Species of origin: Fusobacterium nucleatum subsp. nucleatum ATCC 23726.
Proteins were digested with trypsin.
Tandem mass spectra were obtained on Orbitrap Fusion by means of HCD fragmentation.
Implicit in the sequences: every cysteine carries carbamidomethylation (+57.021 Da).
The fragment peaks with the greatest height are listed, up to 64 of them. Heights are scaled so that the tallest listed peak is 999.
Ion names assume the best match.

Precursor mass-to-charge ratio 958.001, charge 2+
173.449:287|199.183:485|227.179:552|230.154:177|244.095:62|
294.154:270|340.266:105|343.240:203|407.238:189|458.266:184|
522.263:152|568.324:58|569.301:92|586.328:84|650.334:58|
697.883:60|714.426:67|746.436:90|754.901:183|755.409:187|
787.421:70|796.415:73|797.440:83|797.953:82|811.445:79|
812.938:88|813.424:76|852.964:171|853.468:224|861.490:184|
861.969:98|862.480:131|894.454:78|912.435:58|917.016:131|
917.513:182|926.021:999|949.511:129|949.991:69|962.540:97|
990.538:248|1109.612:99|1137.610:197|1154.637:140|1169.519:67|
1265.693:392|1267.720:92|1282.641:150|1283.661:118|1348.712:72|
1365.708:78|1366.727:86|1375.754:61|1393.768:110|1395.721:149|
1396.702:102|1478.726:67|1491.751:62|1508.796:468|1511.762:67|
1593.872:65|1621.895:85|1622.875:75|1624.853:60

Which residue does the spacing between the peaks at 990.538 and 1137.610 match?
For a gap of 147.072, the match is phenylalanine (F), with residue mass 147.068.

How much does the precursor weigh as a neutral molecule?
The calculation (m/z − 1.00728) × 2 returns 1913.987 Da.

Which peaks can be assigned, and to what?
294.15 y2 +M(ox)K, 407.24 y3 +L, 522.26 y4 +D, 650.33 y5 +Q, 227.18 b2 +II, 340.27 b3 +I, 861.49 b7, 990.54 b8 +E, 1137.61 b9 +F, 1393.77 b11 +KQ, 1508.80 b12 +D, 754.90 b12++, 1621.90 b13 +L, 811.45 b13++, 230.15 y2-CH4SO, 343.24 y3-CH4SO, 458.27 y4-CH4SO, 586.33 y5-CH4SO, 714.43 y6-CH4SO, 1348.71 y11-CH4SO, 1511.76 y12-CH4SO, 1624.85 y13-CH4SO, 1375.75 b11-H2O, 199.18 a2, 962.54 a8, 1109.61 a9, 926.02 parent-CH4SO++, 949.51 parent-NH3++, 755.41 b12++ iso1

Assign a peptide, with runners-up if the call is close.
{"IIIYSRDEFKQDLM(ox)K": "secure"}